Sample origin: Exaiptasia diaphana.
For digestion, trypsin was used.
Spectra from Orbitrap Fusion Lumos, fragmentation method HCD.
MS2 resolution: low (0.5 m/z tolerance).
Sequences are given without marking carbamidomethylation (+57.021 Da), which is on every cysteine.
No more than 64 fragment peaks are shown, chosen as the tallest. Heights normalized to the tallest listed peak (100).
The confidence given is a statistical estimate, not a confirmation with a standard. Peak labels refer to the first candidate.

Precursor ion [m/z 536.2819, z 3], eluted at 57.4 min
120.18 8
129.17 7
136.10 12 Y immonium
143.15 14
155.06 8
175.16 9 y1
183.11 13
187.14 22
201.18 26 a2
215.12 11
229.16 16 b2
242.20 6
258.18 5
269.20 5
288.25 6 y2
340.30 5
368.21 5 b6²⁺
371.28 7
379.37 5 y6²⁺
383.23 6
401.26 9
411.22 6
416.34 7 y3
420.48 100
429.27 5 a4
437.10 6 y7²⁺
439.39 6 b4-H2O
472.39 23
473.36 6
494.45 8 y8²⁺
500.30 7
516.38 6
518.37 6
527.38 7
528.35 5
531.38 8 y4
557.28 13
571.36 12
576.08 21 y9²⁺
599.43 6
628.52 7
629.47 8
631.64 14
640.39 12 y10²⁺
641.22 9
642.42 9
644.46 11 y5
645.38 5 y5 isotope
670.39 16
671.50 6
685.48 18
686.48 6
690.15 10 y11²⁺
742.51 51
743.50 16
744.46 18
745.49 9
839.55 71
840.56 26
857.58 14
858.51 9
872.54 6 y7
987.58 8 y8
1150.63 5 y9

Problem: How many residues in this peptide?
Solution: Peptide length = 13 residues.

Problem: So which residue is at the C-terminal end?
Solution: Arginine, i.e. R.

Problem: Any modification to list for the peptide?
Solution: No.

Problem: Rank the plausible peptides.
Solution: EVVEYDDLIDKLR (secure, 99%)

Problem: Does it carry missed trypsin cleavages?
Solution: Missed cleavages: 1; C-terminal to K11.

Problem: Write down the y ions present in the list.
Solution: y1, y2, y3, y4, y5, y6, y7, y8, y9, y10 and y11.

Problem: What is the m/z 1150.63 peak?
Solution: m/z: 1150.63 | Ion: y9 | Description: the last 9 residues (YDDLIDKLR), charge 1+